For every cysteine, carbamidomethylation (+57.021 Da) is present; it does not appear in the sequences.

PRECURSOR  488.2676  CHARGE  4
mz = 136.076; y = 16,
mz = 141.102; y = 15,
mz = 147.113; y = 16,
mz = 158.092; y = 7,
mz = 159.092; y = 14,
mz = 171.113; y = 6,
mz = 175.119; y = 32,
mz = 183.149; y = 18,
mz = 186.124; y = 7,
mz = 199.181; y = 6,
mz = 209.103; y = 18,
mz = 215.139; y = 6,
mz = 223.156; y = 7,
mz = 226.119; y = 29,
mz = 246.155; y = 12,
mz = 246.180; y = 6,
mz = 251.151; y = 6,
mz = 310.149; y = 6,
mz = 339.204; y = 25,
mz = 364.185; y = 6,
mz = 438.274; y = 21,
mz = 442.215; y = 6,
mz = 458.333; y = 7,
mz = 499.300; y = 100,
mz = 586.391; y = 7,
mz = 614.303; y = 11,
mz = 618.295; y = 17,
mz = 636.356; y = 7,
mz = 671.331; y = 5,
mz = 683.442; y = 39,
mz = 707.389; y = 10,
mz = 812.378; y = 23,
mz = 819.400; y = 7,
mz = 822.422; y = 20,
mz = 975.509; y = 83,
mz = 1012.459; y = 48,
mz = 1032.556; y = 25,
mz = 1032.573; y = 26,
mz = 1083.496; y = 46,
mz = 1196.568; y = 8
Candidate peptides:
- RADAGFHGAEAIAPQLVVK (99%)
Modified residues: none
Calculated monoisotopic mass: 1949.0483 Da
Precursor error: -3.6 ppm
Backbone bonds with an ion: 11 of 18
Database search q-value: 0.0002
Observed mass: 1949.041 Da
Residues whose order the peaks leave open: R1-F6, H7-G8, L16-V17
Fragment annotation:
mz,ion
147.11,y1
246.18,y2
339.20,internal PQL
442.22,b9 2+
458.33,y4
586.39,y5
618.30,b6
683.44,y6
812.38,b8
1012.46,b10
1083.50,b11
1196.57,b12

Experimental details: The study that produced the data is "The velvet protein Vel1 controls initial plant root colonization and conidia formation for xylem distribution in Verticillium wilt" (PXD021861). Sample organism: Verticillium dahliae JR2. The sample: strain: JR2; material: mycelium; medium: potato dextrose medium; time: 72 h growth; extract: GFP-Trap affinity pull-down. The proteins had been digested by trypsin. Instrument = Q Exactive HF. These are deconvoluted peaks, so an ion of higher charge, the precursor included, can appear at its 1+ m/z.